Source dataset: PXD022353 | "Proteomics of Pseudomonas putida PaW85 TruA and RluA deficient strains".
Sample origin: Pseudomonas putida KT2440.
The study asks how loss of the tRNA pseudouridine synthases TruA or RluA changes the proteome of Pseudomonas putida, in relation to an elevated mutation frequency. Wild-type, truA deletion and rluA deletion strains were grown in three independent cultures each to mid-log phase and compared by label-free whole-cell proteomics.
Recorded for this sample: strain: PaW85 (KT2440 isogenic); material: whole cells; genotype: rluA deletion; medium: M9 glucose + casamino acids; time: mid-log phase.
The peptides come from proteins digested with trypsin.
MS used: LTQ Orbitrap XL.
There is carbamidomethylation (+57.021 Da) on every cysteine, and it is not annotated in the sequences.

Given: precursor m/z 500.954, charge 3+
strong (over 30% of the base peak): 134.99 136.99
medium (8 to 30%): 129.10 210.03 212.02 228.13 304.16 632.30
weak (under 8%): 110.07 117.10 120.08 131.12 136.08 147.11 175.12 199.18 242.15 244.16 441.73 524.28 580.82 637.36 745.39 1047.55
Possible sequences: {"VQIISDKLCLSPK": 0.90}
Modified residues: only the fixed ones; Calculated mass: 1499.8382 Da; Matched intensity: 18%; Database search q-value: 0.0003; Protein: Response regulator GacA (uvrY, Q88FJ6); Observed mass: 1499.840 Da
Peak labels: y_1 (147.11), y_2 (244.16), y_9 (1047.55), y_9(2+) (524.28), y_10(2+) (580.82), y_11(2+) (637.36), b_2 (228.13), y_1-18 (129.10)